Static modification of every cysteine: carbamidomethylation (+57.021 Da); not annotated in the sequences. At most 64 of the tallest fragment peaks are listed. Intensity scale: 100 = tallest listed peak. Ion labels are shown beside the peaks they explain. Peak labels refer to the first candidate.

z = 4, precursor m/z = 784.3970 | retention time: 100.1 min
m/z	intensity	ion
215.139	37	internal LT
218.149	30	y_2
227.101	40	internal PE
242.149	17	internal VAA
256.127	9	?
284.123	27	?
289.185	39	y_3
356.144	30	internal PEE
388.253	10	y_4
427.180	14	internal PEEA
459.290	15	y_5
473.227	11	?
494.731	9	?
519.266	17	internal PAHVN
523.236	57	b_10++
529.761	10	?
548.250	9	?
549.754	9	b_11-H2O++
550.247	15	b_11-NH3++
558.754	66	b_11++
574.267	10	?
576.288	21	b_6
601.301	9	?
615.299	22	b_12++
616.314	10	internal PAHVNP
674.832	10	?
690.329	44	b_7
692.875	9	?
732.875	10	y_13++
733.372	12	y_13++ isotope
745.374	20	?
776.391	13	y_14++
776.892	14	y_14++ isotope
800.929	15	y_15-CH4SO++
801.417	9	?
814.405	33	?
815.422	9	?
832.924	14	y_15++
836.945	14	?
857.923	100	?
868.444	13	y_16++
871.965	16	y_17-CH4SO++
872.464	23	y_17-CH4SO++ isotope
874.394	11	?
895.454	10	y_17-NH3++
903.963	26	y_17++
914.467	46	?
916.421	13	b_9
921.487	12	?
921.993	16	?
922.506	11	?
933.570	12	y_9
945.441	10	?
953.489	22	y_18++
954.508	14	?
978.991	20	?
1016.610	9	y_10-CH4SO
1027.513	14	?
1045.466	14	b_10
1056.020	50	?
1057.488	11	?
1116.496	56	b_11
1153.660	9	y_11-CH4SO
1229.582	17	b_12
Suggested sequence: GNPAHVNPEEALVAALSSCHM(ox)LTFLAVAAK
Posterior probability: 99%
PTMs: oxidation on M21 | Error: -3.2 ppm | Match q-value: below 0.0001 | Protein: OsmC family protein (NITMOv2_0455, A0A0K2G7D7) | Protein positions: 46-75 | Organism: Nitrospira moscoviensis | Observed mass: 3133.559 Da

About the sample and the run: The specimen is from Nitrospira moscoviensis. Recorded for this sample: run type: fraction series; strain: M-1; genome: NZ_CP011801.1; material: cells; medium: NOB mineral salts medium with nitrite; setting: membrane bioreactor, steady state; extract: soluble protein fraction, high pH reversed-phase fractionated; fraction: high pH fraction 8. Digestion: trypsin. Acquired on Q Exactive.